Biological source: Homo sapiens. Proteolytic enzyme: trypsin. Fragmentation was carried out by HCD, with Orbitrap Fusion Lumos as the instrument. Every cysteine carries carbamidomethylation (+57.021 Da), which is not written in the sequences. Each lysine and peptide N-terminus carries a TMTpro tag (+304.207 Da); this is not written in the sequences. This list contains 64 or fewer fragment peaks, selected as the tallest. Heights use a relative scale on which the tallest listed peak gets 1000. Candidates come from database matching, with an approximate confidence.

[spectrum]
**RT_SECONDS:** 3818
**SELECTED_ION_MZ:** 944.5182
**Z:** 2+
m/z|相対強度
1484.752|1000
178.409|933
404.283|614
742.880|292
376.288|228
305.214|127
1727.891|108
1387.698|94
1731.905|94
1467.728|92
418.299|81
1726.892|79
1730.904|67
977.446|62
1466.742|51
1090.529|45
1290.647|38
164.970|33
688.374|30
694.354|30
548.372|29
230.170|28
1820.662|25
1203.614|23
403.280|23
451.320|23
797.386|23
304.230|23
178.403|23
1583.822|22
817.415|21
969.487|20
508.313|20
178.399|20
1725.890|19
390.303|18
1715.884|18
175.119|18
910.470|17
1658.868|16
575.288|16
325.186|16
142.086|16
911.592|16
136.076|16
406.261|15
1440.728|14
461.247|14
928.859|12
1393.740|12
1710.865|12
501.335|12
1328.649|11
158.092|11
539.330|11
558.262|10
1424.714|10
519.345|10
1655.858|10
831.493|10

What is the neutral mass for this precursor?
(m/z − 1.00728) × 2 = 1887.022 Da.

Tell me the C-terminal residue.
Arginine, symbol R.

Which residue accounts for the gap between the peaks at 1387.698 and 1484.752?
It works out to 97.054, which fits proline (P) (residue mass 97.053).

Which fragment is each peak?
1484.752 is y13, 404.283 is b1, 742.880 is y13++, 376.288 is a1, 305.214 is tag ion, 1387.698 is y12, 1467.728 is y13-NH3, 977.446 is y8, 1466.742 is y13-H2O, 1090.529 is y9, 1290.647 is y11, 688.374 is y6, 694.354 is y12++, 1203.614 is y10, 817.415 is y7, 508.313 is int(PPSLL), 175.119 is y1, 575.288 is y5, 911.592 is b6, 461.247 is y4, 501.335 is b2, 158.092 is y1-NH3, 558.262 is y5-NH3

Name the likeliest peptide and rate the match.
#1 VPPSLLCEINTNAR (very strong)

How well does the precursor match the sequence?
Using the theoretical m/z of 944.5177, one obtains an error of +0.5 ppm.